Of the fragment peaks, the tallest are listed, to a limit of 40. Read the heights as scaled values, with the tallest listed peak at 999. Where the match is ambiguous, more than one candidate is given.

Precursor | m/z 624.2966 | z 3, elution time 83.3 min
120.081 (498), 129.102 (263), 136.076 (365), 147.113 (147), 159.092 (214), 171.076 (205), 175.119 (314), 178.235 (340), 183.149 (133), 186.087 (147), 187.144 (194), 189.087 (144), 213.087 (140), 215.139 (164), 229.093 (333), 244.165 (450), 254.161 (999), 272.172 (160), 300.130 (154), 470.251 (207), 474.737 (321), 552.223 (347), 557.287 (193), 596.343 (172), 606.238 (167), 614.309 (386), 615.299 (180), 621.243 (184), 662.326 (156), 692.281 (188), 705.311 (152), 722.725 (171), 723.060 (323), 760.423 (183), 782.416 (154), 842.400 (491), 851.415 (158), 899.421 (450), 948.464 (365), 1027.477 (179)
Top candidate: (carb)-AGGAQLGVM(ox)QGPMGPMGPR
Probability correct: 70%
Alternative assignments: none
Fragment matches: 175.119 (y1); 186.087 (GGA internal); 229.093 (b3); 254.161 (y2-18); 272.172 (y2); 300.130 (b4); 557.287 (y5); 614.309 (y6); 842.400 (y8); 899.421 (y9); 1027.477 (y10)

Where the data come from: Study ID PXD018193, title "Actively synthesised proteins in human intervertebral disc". Organism(s): Homo sapiens. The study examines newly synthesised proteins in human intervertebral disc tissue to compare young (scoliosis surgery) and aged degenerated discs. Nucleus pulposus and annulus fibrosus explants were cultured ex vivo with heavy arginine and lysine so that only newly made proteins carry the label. Experimental condition: material: annulus fibrosus; treatment: ex vivo explant culture with heavy arginine and lysine in hypoxia (1% oxygen); time: 7 days; medium: arginine- and lysine-free alpha-MEM with 10% dialysed FBS, Arg6 and Lys4. Proteolysis was carried out with trypsin. Setup: Orbitrap Fusion Lumos, HCD.